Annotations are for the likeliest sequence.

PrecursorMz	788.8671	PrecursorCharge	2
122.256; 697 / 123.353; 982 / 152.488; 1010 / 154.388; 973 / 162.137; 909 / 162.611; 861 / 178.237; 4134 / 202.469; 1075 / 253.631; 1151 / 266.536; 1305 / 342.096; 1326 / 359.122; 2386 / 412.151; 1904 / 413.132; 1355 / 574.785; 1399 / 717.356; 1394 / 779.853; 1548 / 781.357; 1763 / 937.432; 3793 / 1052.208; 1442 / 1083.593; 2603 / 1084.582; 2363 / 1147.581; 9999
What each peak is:
mz,ion
342.10,b3-NH3
359.12,b3
412.15,b4-H2O
413.13,b4-NH3
717.36,y9-CH4SO
779.85,precursor-H2O 2+
781.36,y9
937.43,y11
1147.58,y13
Matches:
#1 QDDAPLGVM[+15.9949]GAGSAGSK, probability 0.90
Molecular formula: C63H105N19O26S
Calculated monoisotopic mass: 1575.7199 Da
Precursor mass error: -0.2 ppm
Share of listed intensity explained: 55%
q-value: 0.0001
From protein: Ataxin-2-like protein (LOC113495904, A0A7E5VQT9)
Precursor neutral mass: 1575.720 Da
Order not shown by the fragments: Q1-D3, P5-L6, G7-V8, M9-K17

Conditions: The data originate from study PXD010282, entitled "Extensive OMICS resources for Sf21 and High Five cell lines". The study's record names Spodoptera frugiperda and Trichoplusia ni. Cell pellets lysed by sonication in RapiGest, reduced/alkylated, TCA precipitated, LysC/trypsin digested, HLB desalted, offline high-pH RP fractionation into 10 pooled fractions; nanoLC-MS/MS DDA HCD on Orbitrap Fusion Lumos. The sample: strain: High Five; material: cells; extract: tryptic peptides, high pH reversed-phase prefractionated; method: MaxQuant Andromeda peak list, HCD FTMS. Digestion protease: trypsin. Fragments with a clear isotope pattern were recalculated as singly charged ions.